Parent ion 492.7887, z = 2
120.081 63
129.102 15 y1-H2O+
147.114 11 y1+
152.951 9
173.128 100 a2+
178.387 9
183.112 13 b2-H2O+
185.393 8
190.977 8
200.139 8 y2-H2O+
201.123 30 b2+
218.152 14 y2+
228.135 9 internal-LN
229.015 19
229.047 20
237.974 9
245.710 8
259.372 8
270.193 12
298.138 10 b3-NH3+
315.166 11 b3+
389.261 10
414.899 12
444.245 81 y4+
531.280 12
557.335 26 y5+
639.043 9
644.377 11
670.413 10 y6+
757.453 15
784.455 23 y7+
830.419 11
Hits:
1) SLNLLPEAK [99%]
Molecular formula: C44H77N11O14 | Error: -2.3 ppm | Explained intensity: 59% | Bonds covered: 6 of 8 | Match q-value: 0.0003 | Protein's organism: Homo sapiens | Observed mass: 983.563 Da | Order not shown by the fragments: S1-L2, P6-E7

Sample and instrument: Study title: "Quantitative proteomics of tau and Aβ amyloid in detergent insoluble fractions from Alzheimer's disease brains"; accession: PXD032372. Sample species: Homo sapiens. Enzymatic digestion was performed using trypsin. The measurements used Orbitrap Eclipse as the mass spectrometer and HCD for fragmentation.